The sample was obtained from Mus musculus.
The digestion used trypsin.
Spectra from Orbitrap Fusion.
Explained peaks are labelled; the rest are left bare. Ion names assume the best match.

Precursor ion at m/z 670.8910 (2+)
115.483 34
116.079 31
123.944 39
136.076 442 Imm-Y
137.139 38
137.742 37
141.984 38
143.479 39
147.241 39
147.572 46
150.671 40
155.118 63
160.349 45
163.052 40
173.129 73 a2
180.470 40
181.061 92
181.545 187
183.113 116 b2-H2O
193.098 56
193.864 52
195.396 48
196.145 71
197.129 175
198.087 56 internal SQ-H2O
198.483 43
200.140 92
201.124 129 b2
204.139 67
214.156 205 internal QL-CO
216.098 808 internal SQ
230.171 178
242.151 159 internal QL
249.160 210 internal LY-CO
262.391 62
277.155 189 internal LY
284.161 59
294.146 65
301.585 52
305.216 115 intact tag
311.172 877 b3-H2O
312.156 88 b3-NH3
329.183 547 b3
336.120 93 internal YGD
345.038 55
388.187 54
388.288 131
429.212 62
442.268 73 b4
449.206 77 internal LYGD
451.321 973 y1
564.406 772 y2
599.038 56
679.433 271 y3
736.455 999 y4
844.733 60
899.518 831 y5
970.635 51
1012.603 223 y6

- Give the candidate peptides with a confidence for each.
  #1 ISQLYGDLK(+304.21) [99%]

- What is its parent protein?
  Succinate dehydrogenase [ubiquinone] flavoprotein subunit, mitochondrial (Sdha, Q8K2B3), residues 539 to 547.